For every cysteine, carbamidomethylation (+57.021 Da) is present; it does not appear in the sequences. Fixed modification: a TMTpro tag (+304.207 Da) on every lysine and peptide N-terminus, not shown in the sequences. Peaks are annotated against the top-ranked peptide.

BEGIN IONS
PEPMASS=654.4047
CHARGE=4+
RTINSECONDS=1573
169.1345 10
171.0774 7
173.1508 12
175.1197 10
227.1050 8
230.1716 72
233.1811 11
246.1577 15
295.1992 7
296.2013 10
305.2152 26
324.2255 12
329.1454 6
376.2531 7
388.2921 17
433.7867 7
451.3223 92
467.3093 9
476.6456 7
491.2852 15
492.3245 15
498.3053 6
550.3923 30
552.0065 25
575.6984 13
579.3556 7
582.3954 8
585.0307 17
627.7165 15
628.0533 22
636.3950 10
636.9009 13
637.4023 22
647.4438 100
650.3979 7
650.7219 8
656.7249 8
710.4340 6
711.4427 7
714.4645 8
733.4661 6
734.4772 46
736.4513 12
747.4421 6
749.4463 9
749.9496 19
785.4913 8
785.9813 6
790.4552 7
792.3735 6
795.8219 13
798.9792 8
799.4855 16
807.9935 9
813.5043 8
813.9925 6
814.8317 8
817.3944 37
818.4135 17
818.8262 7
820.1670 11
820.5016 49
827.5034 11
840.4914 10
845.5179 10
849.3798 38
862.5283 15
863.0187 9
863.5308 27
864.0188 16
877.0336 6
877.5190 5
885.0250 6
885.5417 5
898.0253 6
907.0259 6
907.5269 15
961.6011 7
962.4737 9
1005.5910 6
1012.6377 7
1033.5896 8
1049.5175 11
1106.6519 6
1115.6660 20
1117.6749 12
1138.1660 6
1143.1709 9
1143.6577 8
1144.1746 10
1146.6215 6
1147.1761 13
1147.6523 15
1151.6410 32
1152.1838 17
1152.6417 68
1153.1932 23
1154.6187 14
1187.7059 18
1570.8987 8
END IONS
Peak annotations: 451.3223 is y1; 550.3923 is y2; 647.4438 is y3; 324.2255 is y3++; 734.4772 is y4; 862.5283 is y5; 961.6011 is y6; 1187.7059 is y8; 433.7867 is b2++; 498.3053 is b3++; 714.4645 is b4++; 476.6456 is b4+++; 827.5034 is b6++; 552.0065 is b6+++; 877.0336 is b7++; 585.0307 is b7+++; 627.7165 is b8+++; 656.7249 is b9+++; 845.5179 is y5-NH3; 305.2152 is cleaved tag; 628.0533 is b8+++ 13C
Suggested sequence: KEEKPEVQSPVK
Reliability: 99%
Lower-ranked matches: none
Modified residues: only the fixed ones
Precursor error: +1.9 ppm
Matched intensity: 32%
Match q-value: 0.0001
Neutral mass: 2613.590 Da
Order taken from the database: K1-E2, P5-E6

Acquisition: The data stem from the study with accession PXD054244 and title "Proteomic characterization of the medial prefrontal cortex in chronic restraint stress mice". Sample organism: Mus musculus. The sample: material: medial prefrontal cortex. Digested with trypsin. Measured on Orbitrap Fusion Lumos.